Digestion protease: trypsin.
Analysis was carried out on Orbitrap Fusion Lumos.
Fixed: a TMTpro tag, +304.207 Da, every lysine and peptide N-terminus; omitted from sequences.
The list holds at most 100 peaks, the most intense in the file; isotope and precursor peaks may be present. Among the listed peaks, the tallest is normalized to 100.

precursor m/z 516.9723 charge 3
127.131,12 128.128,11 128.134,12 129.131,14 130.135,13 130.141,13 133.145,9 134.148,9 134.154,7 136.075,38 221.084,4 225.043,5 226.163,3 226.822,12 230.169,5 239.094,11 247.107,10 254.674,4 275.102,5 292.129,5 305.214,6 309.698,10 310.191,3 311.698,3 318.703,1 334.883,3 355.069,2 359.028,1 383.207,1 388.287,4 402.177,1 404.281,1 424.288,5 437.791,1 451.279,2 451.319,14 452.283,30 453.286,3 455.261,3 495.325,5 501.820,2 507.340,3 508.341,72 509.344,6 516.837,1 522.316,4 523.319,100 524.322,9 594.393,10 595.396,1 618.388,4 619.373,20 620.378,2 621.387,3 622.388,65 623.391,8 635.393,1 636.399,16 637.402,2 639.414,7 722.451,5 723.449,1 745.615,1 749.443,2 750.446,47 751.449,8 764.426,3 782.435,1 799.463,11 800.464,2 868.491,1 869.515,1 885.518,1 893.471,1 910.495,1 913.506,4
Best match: FAVQYQGK 99%
Formula: C60[13C]14H115N13[15N]4O18
Matched intensity: 84%
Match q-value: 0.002
Termini: one end was not made by the enzyme
Labelled peaks: [(451.32, "y1"), (226.16, "y1++"), (508.34, "y2"), (254.67, "y2++"), (636.40, "y3"), (318.70, "y3++"), (799.46, "y4"), (452.28, "b1"), (523.32, "b2"), (622.39, "b3"), (750.45, "b4"), (913.51, "b5"), (618.39, "y3-H2O"), (619.37, "y3-NH3"), (310.19, "y3-NH3++"), (782.44, "y4-NH3"), (910.50, "y5-NH3"), (424.29, "a1"), (495.33, "a2"), (594.39, "a3"), (722.45, "a4"), (885.52, "a5"), (292.13, "internal QY"), (136.08, "immonium Y"), (305.21, "cleaved tag"), (127.13, "tag reporter"), (128.13, "tag reporter"), (128.13, "tag reporter"), (129.13, "tag reporter"), (130.14, "tag reporter"), (130.14, "tag reporter"), (133.15, "tag reporter"), (134.15, "tag reporter"), (134.15, "tag reporter"), (453.29, "b1 13C"), (509.34, "y2 13C"), (524.32, "b2 13C"), (595.40, "a3 13C"), (620.38, "y3-NH3 13C"), (623.39, "b3 13C"), (637.40, "y3 13C"), (723.45, "a4 13C"), (751.45, "b4 13C"), (800.46, "y4 13C")]